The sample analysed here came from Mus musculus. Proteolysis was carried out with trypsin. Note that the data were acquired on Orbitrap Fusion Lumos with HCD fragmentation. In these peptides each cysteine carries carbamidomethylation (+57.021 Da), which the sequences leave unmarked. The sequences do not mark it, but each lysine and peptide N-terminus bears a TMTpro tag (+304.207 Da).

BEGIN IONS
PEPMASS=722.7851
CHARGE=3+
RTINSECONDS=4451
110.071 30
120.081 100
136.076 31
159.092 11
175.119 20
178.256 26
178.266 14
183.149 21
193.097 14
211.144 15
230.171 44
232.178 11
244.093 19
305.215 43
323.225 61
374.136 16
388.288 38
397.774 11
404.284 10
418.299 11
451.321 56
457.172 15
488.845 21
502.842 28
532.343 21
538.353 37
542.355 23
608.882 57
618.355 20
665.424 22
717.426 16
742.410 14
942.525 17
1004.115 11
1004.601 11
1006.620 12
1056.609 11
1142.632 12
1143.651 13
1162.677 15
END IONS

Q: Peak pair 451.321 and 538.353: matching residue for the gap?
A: The gap is 87.032, which matches serine (S), residue mass 87.032.

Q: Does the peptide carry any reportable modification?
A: Nope.

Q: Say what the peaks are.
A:
- 451.321: y1
- 538.353: y2
- 1162.677: y7
- 397.774: b2++
- 502.842: b4++
- 608.882: b6++
- 665.424: b7++
- 159.092: imm(W)
- 305.215: tag ion

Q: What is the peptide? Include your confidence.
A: GKPIPDIIWSK (prob. 99%)

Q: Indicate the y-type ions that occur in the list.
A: y1, y2 and y7.

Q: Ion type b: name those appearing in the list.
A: b2, b4, b6 and b7.

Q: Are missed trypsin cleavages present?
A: None were missed.